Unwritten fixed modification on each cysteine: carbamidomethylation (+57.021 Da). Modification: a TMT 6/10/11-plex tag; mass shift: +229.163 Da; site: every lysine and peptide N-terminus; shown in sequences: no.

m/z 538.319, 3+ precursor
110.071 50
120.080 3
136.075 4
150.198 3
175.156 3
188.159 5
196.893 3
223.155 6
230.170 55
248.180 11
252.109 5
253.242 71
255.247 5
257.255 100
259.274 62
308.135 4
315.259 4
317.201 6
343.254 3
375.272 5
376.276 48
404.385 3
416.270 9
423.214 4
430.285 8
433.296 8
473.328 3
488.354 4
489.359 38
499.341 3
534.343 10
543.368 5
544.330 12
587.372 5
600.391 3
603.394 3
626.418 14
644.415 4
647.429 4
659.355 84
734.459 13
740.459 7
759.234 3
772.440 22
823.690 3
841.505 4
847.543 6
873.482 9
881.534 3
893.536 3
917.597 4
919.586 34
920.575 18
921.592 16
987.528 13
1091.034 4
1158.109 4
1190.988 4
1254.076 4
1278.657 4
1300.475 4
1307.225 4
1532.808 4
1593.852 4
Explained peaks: Imm-H = 110.07, whole tag = 230.17, b1 = 317.20, y1 = 376.28, b2 = 416.27, y2 = 489.36, b3 = 544.33, y3 = 626.42, b4 = 659.36, y4 = 740.46, b5 = 772.44, y5 = 841.51, b6 = 873.48, b7 = 987.53
Top hit: SVQDLTNHIK
Confidence: 99%
Formula: C65[13C]8H123N17[15N]2O21
Backbone bonds with an ion: 9 of 9
Protein's organism: Mytilus galloprovincialis
Measured neutral mass: 1611.935 Da

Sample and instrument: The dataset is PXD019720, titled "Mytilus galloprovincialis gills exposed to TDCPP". Derived from Mytilus galloprovincialis. The enzyme used for digestion was trypsin. The measurements were made on LTQ Orbitrap Elite.